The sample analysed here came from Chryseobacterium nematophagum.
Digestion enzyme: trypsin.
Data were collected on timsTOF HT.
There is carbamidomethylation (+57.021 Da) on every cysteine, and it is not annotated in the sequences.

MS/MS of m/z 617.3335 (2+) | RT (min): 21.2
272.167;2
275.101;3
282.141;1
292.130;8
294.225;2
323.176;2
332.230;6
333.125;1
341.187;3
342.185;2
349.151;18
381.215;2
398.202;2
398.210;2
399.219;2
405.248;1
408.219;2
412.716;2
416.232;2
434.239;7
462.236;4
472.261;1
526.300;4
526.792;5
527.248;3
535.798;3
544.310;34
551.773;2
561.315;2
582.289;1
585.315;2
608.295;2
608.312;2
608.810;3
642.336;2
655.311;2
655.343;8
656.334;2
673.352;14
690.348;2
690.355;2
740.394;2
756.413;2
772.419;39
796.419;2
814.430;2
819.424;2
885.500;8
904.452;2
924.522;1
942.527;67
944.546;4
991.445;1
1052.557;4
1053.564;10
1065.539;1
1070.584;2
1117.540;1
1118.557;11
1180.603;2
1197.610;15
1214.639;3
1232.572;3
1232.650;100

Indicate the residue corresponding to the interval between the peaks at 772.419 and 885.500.
The difference is 113.081, which corresponds to leucine or isoleucine (L/I), residue mass 113.084.

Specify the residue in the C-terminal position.
That is lysine (K).

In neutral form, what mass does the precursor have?
A neutral mass of 1232.652 Da follows from (m/z − 1.00728) × 2.

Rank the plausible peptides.
YQGIVEPDKGK
Match probability: 99%

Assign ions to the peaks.
942.53 y9 | 772.42 y7 | 544.31 y5 | 349.15 b3 | 673.35 y6 | 1053.56 y10-NH3 | 885.50 y8 | 292.13 b2 | 655.34 y6-H2O | 434.24 a4 | 332.23 y3 | 526.79 y10-H2O^2+ | 462.24 b4 | 526.30 y5-H2O | 608.81 p-NH3^2+ | 275.10 b2-NH3 | 535.80 y10^2+ | 1070.58 y10 | 398.20 int. PDKG | 690.35 b6 | 924.52 y9-H2O